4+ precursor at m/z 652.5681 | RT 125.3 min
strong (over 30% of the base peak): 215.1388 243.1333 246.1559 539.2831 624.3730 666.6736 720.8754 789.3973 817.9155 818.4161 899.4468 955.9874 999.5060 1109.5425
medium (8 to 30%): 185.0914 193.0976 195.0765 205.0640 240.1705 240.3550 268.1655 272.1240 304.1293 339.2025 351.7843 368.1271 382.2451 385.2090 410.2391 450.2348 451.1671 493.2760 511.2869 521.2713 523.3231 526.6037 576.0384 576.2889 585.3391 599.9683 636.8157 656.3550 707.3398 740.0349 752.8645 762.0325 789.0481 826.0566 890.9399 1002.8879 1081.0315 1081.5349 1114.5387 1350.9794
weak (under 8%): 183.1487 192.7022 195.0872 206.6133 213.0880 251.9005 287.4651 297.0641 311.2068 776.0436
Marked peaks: int GH 195.0872; int M[+15.9949]G 205.0640; a2 215.1388; b2 243.1333; y2 246.1559; int M[+15.9949]GY 368.1271; y13+++ 526.6037; y5 585.3391; y15+++ 599.9683; y11++ 656.3550; y17+++ 666.6736; y12++ 720.8754; y19+++ 740.0349; y20+++ 789.0481; y13++ 789.3973; y14++ 817.9155; y14++ isotope 818.4161; y15-NH3++ 890.9399; y15++ 899.4468; y16++ 955.9874; y17++ 999.5060; y18++ 1081.0315; y18++ isotope 1081.5349; y19++ 1109.5425
Possible sequences:
1) LEM[+15.9949]GYSLYGHEIERDVNPLEAR (high, 99%)
PTMs: oxidation on M3 | Calculated mass: 2606.2435 Da | Error: -0.1 ppm | Bonds covered: 12 of 21 | Order taken from the database: L1-E2, I12-N17, P18-E20, A21-R22

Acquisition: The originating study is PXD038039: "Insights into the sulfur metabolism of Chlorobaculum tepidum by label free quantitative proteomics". Sample source (organism): Chlorobaculum tepidum TLS. Experimental condition: material: whole cell lysate; time: 40 hours post incubation. The proteins had been digested by trypsin. Fragmentation used: HCD.